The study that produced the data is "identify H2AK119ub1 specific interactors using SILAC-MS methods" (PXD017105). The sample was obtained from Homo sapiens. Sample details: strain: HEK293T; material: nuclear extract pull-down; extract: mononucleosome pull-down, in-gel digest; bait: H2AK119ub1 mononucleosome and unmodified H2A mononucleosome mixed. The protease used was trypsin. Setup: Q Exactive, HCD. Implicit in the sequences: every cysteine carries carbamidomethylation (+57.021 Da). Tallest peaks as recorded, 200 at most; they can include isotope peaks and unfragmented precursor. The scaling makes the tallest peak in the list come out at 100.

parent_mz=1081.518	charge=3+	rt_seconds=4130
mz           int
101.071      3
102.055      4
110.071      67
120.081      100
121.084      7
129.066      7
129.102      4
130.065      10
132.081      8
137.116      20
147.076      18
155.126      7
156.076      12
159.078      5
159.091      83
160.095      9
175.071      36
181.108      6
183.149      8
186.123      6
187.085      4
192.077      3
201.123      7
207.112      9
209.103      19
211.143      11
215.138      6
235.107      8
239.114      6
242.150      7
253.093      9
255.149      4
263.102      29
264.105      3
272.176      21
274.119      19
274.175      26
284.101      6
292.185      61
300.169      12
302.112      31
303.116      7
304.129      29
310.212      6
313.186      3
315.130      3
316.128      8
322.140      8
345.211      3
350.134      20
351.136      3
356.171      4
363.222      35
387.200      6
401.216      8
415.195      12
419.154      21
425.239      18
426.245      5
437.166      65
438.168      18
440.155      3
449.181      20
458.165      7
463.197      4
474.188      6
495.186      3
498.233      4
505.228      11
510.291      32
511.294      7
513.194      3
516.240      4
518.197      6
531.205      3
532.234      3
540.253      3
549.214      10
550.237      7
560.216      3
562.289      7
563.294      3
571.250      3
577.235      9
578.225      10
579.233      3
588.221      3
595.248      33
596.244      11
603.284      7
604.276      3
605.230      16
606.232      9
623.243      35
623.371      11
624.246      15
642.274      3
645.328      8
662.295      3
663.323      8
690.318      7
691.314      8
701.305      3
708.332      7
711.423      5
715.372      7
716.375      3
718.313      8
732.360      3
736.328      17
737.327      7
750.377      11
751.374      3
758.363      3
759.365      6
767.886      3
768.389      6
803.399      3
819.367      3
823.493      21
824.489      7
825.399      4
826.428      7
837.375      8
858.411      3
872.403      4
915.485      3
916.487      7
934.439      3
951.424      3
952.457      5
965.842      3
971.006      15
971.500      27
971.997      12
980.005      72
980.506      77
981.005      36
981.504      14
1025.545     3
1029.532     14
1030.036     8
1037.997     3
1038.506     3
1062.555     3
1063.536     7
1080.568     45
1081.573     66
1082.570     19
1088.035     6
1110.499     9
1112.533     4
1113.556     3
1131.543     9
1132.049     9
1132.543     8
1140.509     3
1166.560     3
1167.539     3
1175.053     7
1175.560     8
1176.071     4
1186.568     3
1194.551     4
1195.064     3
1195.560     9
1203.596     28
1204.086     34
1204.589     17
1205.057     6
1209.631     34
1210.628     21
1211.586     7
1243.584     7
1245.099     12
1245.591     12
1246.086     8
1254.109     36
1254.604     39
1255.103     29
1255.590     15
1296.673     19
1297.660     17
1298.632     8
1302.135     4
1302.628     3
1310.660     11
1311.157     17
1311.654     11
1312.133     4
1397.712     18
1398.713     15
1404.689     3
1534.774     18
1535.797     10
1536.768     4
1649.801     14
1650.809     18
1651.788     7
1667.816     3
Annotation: 155.126 y1 +K[Label:13C(6)15N(2)]; 292.185 y2 +H; 363.222 y3 +A; 510.291 y4 +F; 623.371 y5 +L; 823.493 y7 +SL; 1025.545 y9 +SD; 1209.631 y11 +PS; 1296.673 y12 +S; 1397.712 y13 +T; 1534.774 y14 +H; 767.886 y14^2; 1649.801 y15 +D; 825.399 y15^2; 980.005 y18^2 +PLV; 1088.035 y20^2 +TD; 1203.596 y23^2 +GSS; 1254.109 y24^2 +T; 1310.660 y25^2 +L; 175.071 b2 +SS; 322.140 b3 +F; 437.166 b4 +D; 623.243 b5 +W; 736.328 b6 +L; 837.375 b7 +T; 137.116 y1-H2O; 274.175 y2-H2O; 345.211 y3-H2O; 971.006 y18-H2O^2; 971.500 y18-NH3^2; 1166.560 y22-NH3^2; 1245.099 y24-H2O^2; 1302.135 y25-NH3^2; 304.129 b3-H2O; 419.154 b4-H2O; 605.230 b5-H2O; 718.313 b6-H2O; 819.367 b7-H2O; 147.076 a2; 595.248 a5; 708.332 a6; 181.108 internal-AH-CO; 183.149 internal-PL-CO; 201.123 internal-SL; 207.112 internal-SF-CO; 209.103 internal-AH; 211.143 internal-PL; 215.138 internal-LT; 235.107 internal-SF; 239.114 internal-HT; 253.093 internal-DH; 263.102 internal-FD; 272.176 internal-WL-CO; 274.119 internal-DW-CO; 300.169 internal-WL; 302.112 internal-DW; 310.212 internal-PLV; 350.134 internal-SFD; 356.171 internal-FAH; 401.216 internal-WLT; 415.195 internal-DWL; 425.239 internal-DPLV; 449.181 internal-FDW; 110.071 Imm-H; 120.081 Imm-F; 159.091 Imm-W; 121.084 Imm-F iso1; 160.095 Imm-W iso1; 264.105 internal-FD iso1; 303.116 internal-DW iso1; 351.136 internal-SFD iso1; 426.245 internal-DPLV iso1; 438.168 b4 iso1; 511.294 y4 iso1; 606.232 b5-H2O iso1; 624.246 b5 iso1; 737.327 b6 iso1; 768.389 y14^2 iso1; 824.489 y7 iso1; 971.997 y18-NH3^2 iso1; 980.506 y18^2 iso1; 981.005 y18^2 iso2; 981.504 y18^2 iso3; 1210.628 y11 iso1; 1245.591 y24-H2O^2 iso1; 1246.086 y24-H2O^2 iso2; 1254.604 y24^2 iso1; 1255.103 y24^2 iso2; 1302.628 y25-NH3^2 iso1; 1311.157 y25^2 iso1; 1311.654 y25^2 iso2; 1398.713 y13 iso1; 1650.809 y15 iso1
Assignment: SSFDWLTGSSTDPLVDHTSPSSDSLLFAHK[Label:13C(6)15N(2)]
Match confidence: 0.99
Alternatives: n/a
Modifications: a heavy SILAC label on K30; Calculated monoisotopic mass: 3241.5295 Da; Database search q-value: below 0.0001; From protein: DNA-dependent protein kinase catalytic subunit (PRKDC, P78527); Position in protein: 2654-2683; Taxon: Homo sapiens; Observed mass: 3241.532 Da